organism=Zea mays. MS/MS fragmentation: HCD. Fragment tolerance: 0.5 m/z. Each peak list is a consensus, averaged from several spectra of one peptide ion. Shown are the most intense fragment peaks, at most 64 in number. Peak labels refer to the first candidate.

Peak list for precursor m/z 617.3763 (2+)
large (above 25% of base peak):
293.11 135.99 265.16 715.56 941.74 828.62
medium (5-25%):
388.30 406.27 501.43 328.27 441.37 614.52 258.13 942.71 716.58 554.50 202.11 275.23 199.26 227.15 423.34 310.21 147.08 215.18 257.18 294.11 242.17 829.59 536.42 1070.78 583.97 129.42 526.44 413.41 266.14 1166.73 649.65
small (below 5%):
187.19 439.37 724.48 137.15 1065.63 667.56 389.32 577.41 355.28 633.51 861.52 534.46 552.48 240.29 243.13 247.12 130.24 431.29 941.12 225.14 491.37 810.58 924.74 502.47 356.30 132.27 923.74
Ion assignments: 293.11 = b2; 265.16 = a2; 715.56 = y6; 941.74 = y8; 828.62 = y7; 388.30 = y3; 406.27 = b3; 501.43 = y4; 614.52 = y5; 258.13 = y2-NH3; 942.71 = y8 M+1; 716.58 = y6 M+1; 275.23 = y2; 147.08 = y1; 257.18 = y2-H2O; 829.59 = y7 M+1; 1070.78 = y9; 389.32 = y3 M+1; 491.37 = a4; 810.58 = y7-H2O; 924.74 = y8-NH3; 502.47 = y4 M+1; 923.74 = y8-H2O
Interpretation: YELLTLLLQK, 99%
Modifications: none
Monoisotopic mass: 1232.7380 Da
Share of listed intensity explained: 59%
Order taken from the database: none